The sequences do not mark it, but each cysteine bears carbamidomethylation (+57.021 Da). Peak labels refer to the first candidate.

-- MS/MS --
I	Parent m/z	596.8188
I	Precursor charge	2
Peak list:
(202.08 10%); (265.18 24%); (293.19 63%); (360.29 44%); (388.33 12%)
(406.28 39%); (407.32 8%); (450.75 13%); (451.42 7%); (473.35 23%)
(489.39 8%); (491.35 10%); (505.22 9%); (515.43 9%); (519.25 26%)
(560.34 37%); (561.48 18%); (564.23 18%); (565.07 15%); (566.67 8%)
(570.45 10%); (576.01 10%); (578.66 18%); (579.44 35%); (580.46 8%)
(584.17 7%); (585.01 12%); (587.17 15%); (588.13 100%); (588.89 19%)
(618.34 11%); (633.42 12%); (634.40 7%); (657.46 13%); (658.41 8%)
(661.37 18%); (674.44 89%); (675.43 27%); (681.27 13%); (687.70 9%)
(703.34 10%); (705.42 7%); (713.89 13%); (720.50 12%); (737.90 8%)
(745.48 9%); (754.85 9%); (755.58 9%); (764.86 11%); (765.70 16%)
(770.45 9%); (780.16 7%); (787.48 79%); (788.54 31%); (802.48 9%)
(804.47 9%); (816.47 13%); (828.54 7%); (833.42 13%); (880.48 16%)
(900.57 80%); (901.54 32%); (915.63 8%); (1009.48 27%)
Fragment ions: 265.18 [a2], 293.19 [b2], 360.29 [y3], 388.33 [b3-H2O], 406.28 [b3], 407.32 [b3 13C], 473.35 [y4], 491.35 [a4], 515.43 [y9++], 519.25 [b4], 560.34 [y5], 561.48 [y5 13C], 588.13 [parent-H2O++], 633.42 [b5], 674.44 [y6], 675.43 [y6 13C], 703.34 [b6-NH3], 720.50 [b6], 770.45 [y7-NH3], 787.48 [y7], 788.54 [y7 13C], 816.47 [b7-NH3], 833.42 [b7], 900.57 [y8], 901.54 [y8 13C]
Peptide: YEILNSLGQR
Estimated confidence: secure
Modified residues: none
Formula: C52H85N15O17
Monoisotopic mass: 1191.6248 Da
Explained intensity: 64%
Bond coverage: 7 of 9
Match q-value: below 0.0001
Precursor neutral mass: 1191.623 Da
Order taken from the database: G8-R10

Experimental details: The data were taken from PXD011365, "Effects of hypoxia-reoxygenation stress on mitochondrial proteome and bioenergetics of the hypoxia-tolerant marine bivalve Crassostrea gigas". Origin (species): Magallana gigas. Conditions of this sample: material: gill mitochondria; extract: phosphoprotein-enriched mitochondrial proteins. Proteolytic enzyme: trypsin. Fragment masses are of low resolution, good to about 0.5 m/z.